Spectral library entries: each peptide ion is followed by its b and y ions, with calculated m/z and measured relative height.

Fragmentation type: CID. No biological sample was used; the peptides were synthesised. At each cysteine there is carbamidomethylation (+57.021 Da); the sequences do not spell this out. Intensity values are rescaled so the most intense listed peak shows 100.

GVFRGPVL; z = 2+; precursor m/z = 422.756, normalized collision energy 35
132.102,17 y1
157.097,12 b2
231.170,2 y2
259.148,2 b5^2
304.166,4 b3
307.674,5 b6^2
328.223,5 y3
344.711,20 y6^2
357.208,50 b7^2
385.245,18 y4
394.245,21 y7^2
460.267,19 b4
517.288,7 b5
541.346,8 y5
614.341,4 b6
688.414,54 y6
713.409,100 b7

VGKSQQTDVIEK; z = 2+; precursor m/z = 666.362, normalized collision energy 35
276.155,16 y2
285.192,11 b3
372.224,12 b4
389.239,21 y3
472.246,2 b9^2
488.308,54 y4
500.283,10 b5
524.269,1 y9^2
528.788,3 b10^2
588.317,82 y10^2
593.309,11 b11^2
603.335,15 y5
616.828,65 y11^2
628.341,12 b6
704.383,25 y6
729.389,6 b7
832.441,27 y7
844.416,43 b8
943.484,37 b9
960.500,28 y8
1047.532,100 y9
1056.568,34 b10
1185.611,30 b11
1232.648,1 y11

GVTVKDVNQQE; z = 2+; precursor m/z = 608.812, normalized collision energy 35
243.158,1 b5^2
258.145,19 b3
276.119,16 y2
357.213,16 b4
404.178,11 y3
407.227,2 b8^2
430.709,2 y7^2
471.256,16 b9^2
480.243,14 y8^2
485.308,17 b5
518.221,56 y4
530.767,34 y9^2
535.285,100 b10^2
580.301,2 y10^2
600.335,51 b6
699.404,75 b7
732.316,26 y6
813.446,34 b8
860.411,24 y7
941.505,52 b9
959.479,12 y8
1060.527,8 y9
1069.564,14 b10

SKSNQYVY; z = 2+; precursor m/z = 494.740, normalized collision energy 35
182.081,43 y1
216.134,4 b2
281.150,10 y2
303.166,2 b3
354.669,8 b6^2
404.203,42 b7^2
444.213,7 y3
545.268,10 b5
708.331,17 b6
773.346,2 y6
807.400,100 b7

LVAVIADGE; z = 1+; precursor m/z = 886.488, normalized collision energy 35
284.197,8 b3
320.109,2 y3
383.265,16 b4
391.146,3 y4
496.349,36 b5
504.230,28 y5
567.386,35 b6
603.298,18 y6
674.336,21 y7
682.413,80 b7
739.435,100 b8
773.404,23 y8